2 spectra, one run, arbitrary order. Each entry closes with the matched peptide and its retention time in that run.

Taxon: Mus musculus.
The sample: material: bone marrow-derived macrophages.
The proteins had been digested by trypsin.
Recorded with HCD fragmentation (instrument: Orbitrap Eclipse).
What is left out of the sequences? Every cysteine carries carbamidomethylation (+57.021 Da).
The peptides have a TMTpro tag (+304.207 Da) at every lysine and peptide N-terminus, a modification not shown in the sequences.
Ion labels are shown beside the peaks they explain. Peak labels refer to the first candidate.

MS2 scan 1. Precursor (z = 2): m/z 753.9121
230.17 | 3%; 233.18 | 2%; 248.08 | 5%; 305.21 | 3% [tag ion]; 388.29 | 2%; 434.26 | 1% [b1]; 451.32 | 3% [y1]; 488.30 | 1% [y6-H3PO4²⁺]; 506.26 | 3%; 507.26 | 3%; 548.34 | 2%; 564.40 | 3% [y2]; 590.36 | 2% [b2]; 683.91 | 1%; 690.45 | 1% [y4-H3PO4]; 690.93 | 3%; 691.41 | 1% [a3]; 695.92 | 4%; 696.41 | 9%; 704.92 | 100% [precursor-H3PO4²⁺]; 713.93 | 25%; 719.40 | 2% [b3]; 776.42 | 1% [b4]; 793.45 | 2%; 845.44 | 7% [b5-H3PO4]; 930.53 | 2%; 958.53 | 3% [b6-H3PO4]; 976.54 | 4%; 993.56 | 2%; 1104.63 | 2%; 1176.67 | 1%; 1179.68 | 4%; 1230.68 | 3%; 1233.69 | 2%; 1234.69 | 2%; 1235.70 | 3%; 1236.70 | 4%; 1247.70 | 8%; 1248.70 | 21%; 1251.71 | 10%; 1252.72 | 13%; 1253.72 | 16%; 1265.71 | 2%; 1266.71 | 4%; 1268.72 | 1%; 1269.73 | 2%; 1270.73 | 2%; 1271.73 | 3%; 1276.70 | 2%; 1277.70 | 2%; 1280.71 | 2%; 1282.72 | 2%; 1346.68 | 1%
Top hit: EREGS[Phospho]LK
Assignment confidence: 0.99
Elution time: 33.0 minutes

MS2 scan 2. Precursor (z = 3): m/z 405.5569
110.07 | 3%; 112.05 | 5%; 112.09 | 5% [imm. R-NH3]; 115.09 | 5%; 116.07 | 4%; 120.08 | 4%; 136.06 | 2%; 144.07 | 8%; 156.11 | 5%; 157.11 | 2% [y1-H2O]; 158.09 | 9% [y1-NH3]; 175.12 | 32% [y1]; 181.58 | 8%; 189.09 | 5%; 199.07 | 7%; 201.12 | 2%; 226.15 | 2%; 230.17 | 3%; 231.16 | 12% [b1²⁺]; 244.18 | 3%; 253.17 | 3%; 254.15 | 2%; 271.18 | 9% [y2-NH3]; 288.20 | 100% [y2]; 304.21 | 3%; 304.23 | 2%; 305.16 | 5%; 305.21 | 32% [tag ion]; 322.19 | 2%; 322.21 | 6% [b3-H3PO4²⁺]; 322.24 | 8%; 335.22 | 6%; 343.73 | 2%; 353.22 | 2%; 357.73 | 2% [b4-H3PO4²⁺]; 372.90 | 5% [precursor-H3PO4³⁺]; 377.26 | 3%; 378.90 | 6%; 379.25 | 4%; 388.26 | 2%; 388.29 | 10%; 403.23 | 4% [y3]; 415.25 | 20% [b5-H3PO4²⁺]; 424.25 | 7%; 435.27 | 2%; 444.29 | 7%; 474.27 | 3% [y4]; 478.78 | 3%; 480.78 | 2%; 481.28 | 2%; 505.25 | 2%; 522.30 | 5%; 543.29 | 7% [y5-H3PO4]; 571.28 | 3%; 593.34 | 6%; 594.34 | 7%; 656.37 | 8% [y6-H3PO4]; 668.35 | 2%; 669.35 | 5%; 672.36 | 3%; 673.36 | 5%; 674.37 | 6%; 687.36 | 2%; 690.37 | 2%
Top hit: RLS[Phospho]ADLR
Assignment confidence: 0.99
Elution time: 46.8 minutes